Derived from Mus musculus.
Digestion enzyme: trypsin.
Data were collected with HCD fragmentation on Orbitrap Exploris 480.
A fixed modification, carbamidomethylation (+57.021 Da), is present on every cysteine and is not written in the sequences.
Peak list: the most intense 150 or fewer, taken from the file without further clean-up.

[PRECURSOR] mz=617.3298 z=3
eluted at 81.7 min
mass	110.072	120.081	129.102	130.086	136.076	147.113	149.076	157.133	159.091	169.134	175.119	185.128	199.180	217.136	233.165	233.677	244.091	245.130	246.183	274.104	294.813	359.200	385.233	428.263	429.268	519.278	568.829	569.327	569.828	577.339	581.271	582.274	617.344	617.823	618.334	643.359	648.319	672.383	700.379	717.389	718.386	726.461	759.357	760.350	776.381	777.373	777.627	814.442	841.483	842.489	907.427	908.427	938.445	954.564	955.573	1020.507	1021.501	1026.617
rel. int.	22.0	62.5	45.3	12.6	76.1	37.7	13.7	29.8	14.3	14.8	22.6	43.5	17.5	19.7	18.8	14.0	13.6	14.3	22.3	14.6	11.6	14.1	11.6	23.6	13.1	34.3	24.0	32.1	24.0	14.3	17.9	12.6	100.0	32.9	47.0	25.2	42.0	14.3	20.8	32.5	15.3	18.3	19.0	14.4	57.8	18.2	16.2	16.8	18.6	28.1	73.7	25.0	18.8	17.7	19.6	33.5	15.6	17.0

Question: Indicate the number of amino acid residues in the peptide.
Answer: 17 residues in total.

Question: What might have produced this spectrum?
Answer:
1. LALFNSAILMQESGEVK (prob. 99%)

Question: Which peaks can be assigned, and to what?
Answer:
y1 +K: 147.113
y2 +V: 246.183
y5 +SGE: 519.278
y6 +E: 648.319
y7 +Q: 776.381
y8 +M: 907.427
y9 +L: 1020.507
b2 +LA: 185.128
b7: 717.389
y1-18: 129.102
y1-17: 130.086
y7-17: 759.357
b7-17: 700.379
a2: 157.133
internal-LM-28: 217.136
internal-LM: 245.130
internal-ESG: 274.104
immonium F: 120.081
y8 iso1: 908.427

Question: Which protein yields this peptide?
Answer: Protein O-mannosyl-transferase TMTC3 (Tmtc3, Q8BRH0), residues 637 to 653.